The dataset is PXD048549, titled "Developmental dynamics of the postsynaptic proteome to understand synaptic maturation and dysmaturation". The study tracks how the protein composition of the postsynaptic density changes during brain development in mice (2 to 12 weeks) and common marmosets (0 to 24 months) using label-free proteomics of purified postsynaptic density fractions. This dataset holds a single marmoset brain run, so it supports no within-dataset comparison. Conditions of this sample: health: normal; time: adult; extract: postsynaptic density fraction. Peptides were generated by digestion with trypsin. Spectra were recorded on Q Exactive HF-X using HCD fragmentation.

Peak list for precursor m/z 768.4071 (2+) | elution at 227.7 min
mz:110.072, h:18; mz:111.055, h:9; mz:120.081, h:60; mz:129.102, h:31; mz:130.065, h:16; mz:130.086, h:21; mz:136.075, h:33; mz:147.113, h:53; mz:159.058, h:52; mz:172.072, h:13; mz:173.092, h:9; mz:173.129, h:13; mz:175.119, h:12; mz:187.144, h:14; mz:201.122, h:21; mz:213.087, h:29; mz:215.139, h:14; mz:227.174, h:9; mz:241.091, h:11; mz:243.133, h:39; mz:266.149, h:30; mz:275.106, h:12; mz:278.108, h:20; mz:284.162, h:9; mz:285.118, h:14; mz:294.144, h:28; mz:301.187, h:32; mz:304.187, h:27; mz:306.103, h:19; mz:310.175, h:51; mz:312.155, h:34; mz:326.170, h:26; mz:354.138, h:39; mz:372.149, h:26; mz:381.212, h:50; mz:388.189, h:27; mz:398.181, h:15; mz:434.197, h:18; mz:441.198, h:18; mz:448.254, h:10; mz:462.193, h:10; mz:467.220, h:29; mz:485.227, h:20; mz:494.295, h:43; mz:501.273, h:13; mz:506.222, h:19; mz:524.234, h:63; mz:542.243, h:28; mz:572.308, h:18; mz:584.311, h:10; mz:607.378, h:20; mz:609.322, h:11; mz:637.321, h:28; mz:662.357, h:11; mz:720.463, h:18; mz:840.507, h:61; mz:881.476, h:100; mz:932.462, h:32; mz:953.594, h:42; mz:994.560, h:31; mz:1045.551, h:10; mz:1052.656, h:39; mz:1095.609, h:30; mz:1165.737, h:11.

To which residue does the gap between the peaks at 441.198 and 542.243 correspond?
The interval measures 101.045 and matches threonine (T), residue mass 101.048.

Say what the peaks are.
y1-H2O (129.102); y1-NH3 (130.086); Y immonium (136.075); y1 (147.113); a3 (284.162); b3-H2O (294.144); y2 (310.175); b3 (312.155); y3 (381.212); internal IC(cm)L (388.189); b4 (441.198); y4 (494.295); internal IC(cm)LL (501.273); b5-H2O (524.234); b5 (542.243); y5 (607.378); b6-H2O (637.321); y6 (720.463); y7 (881.476); y8 (994.560); y9 (1095.609)

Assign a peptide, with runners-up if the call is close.
(pyro)-QSLETIC(cm)LLLAYK (0.99)

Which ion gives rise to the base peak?
It is y7 at m/z 881.476: the last 7 residues (CLLLAYK), charge 1+.

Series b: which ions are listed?
b3, b4 and b5.

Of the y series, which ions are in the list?
y1, y2, y3, y4, y5, y6, y7, y8 and y9.

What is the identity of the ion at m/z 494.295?
m/z 494.295 is due to y4, that is, the last 4 residues (LAYK), charge 1+.